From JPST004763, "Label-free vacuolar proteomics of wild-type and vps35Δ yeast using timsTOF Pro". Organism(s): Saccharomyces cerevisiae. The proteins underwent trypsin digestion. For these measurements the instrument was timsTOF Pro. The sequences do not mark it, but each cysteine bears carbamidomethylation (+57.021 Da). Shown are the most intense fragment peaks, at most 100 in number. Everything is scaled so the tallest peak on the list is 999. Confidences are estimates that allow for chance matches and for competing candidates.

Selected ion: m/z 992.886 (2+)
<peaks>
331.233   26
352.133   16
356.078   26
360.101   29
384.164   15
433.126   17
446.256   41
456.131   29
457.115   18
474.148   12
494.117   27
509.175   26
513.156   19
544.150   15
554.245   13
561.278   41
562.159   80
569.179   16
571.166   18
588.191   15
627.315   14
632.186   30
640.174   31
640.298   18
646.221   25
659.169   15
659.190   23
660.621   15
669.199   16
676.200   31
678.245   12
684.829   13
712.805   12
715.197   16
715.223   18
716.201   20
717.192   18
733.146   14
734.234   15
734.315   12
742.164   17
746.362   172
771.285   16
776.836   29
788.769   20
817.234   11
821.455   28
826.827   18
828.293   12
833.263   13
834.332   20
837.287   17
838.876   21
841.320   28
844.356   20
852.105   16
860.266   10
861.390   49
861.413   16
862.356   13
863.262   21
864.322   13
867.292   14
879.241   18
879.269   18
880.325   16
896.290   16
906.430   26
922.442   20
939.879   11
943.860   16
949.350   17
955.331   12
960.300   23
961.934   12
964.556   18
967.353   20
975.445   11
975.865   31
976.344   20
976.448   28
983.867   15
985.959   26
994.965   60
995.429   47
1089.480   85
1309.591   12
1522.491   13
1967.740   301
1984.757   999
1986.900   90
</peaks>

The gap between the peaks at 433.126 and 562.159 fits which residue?
That is a gap of 129.033, so it matches glutamate (E) (residue mass 129.043).

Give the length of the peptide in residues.
It has 18 residues.

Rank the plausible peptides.
SDDDENGYNNDNADDLAK - 0.99

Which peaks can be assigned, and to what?
331.233  y3
360.101  int DDE
433.126  b4
446.256  y4
474.148  int DDEN
544.150  b5-H2O
561.278  y5
562.159  b5
659.169  b6-NH3
676.200  b6
715.223  b7-H2O
716.201  b7-NH3
746.362  y7
776.836  y14++
834.332  y15++
844.356  y8-NH3
861.390  y8
879.269  b8-NH3
896.290  b8
975.445  y9
983.867  precursor-H2O++
1089.480  y10
1309.591  y12
1522.491  b14-NH3
1984.757  precursor